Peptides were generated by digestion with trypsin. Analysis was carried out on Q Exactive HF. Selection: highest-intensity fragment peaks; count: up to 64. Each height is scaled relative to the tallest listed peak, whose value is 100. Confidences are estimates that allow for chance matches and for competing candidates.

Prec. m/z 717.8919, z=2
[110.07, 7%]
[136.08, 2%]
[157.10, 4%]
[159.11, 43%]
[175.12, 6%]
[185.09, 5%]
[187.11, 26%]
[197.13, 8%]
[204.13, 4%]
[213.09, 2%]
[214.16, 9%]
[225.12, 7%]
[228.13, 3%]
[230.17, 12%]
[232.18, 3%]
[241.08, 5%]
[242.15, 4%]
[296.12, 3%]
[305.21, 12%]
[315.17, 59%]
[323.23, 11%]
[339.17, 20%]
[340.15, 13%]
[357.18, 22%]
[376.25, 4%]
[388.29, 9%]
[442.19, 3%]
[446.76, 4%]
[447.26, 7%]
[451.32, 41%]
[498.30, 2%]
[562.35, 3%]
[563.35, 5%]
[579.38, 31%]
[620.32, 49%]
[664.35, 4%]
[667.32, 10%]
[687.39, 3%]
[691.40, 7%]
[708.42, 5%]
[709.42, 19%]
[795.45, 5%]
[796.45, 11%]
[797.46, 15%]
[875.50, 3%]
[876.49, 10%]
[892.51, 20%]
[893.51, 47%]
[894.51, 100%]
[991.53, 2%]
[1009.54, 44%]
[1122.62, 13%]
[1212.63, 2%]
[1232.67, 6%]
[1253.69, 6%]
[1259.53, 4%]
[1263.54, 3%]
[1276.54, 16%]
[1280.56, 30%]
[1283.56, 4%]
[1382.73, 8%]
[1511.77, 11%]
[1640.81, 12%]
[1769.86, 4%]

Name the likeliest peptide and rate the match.
1. SVQIDPSEQK[TMTpro]: 99%

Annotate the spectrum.
451.32 [y_1], 579.38 [y_2], 708.42 [y_3], 795.45 [y_4], 892.51 [y_5], 446.76 [y_5++], 187.11 [b_2], 315.17 [b_3], 562.35 [y_2-NH3], 691.40 [y_3-NH3], 159.11 [a_2], 357.18 [int QID], 442.19 [int PSEQ], 305.21 [whole tag]

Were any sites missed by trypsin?
No site was missed.

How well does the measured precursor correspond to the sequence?
Calculated m/z 717.8916 implies an error of +0.4 ppm.

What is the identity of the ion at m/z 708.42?
That's y_3 at m/z 708.42, in other words the last 3 residues (EQK), charge 1+.

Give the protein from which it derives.
Ankyrin repeat and sterile alpha motif domain-containing protein 1B (Anks1b, P0C6S7), residues 1223 to 1232.